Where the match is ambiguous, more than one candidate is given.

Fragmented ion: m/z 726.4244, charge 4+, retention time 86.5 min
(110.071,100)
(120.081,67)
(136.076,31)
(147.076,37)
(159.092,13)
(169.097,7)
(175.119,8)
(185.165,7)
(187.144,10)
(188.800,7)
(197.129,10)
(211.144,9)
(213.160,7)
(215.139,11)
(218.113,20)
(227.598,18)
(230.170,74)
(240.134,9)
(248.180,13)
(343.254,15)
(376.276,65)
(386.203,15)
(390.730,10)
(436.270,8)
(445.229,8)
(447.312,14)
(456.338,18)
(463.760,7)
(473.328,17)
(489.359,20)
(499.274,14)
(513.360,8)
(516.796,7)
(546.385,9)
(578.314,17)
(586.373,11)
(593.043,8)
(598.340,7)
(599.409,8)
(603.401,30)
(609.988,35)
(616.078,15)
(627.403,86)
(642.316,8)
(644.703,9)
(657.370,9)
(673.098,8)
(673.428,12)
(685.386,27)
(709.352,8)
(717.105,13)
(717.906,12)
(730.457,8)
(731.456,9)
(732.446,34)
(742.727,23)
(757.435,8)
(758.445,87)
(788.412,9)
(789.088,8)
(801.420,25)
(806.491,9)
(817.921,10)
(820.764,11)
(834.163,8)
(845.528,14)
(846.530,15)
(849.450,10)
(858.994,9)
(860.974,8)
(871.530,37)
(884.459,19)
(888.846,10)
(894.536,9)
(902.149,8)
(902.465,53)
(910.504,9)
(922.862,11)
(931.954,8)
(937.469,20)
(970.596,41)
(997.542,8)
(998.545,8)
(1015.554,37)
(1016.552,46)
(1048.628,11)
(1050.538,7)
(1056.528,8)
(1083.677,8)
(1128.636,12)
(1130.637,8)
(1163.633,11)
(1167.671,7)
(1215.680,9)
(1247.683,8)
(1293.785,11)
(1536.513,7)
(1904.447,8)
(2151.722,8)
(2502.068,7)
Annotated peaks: 147.08 [y1 +Q], 218.11 [y2 +A], 386.20 [y4 +PA], 1163.63 [y9], 860.97 [y14²⁺], 910.50 [y15²⁺ +V], 598.34 [y20⁴⁺], 343.25 [b1 +[TMT6plex]-L], 456.34 [b2 +L], 513.36 [b3 +G], 627.40 [b4 +N], 758.45 [b5 +M], 871.53 [b6 +I], 970.60 [b7 +V], 1083.68 [b8 +I], 599.41 [a4], 240.13 [int(PAA)], 445.23 [int(LGHH)], 110.07 [immonium H], 120.08 [immonium F], 230.17 [intact tag]
Likeliest peptide: [TMT6plex]-LLGNMIVIVLGHHLGK[TMT6plex]DFTPAAQ
Match probability: 0.99
Other candidates: none found
Mods: a TMT 6/10/11-plex tag on the N-terminus and a TMT 6/10/11-plex tag on K16; Formula: C128[13C]8H222N32[15N]2O33S; Precursor mass error: +0.6 ppm; Intensity explained: 38%; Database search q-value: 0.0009; Observed mass: 2901.668 Da

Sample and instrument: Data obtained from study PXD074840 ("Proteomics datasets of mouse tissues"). The sample material stems from Mus musculus. Experimental condition: strain: C57BL/6N; sex: male and female mixed in TMT set. Protein cleavage by trypsin. Measured on Orbitrap Exploris 240 (HCD).